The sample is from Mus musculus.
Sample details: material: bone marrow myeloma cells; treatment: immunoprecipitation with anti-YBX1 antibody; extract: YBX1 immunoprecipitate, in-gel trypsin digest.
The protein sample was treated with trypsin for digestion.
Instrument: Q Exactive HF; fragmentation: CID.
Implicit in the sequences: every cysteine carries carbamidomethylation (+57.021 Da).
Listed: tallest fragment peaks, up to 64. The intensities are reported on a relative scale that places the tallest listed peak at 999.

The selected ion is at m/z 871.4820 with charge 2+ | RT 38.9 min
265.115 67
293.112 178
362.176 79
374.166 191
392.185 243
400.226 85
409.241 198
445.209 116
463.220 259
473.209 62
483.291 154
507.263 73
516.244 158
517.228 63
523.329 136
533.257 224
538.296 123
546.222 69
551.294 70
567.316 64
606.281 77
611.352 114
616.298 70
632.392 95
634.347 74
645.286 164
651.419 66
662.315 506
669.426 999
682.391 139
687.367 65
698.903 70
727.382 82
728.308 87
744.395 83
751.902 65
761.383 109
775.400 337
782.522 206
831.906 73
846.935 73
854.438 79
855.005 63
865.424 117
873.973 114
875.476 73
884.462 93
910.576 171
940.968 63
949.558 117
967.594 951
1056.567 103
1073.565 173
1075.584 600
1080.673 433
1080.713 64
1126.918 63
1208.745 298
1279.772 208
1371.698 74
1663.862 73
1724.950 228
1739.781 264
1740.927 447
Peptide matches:
* EYVAAQLGQLPAQLLK (prob. 90%)
Chemical formula: C80H132N20O23
Cleavages seen: 9 of 15
Stretches of unproven order: E1-Y2, P11-K16
Labelled peaks:
- 669.426: y6
- 782.522: y7
- 910.576: y8
- 967.594: y9
- 1080.673: y10
- 1208.745: y11
- 1279.772: y12
- 293.112: b2
- 392.185: b3
- 463.220: b4
- 662.315: b6
- 775.400: b7
- 1073.565: b10
- 374.166: b3-H2O
- 445.209: b4-H2O
- 516.244: b5-H2O
- 645.286: b6-NH3
- 265.115: a2
- 523.329: internal-PAQLL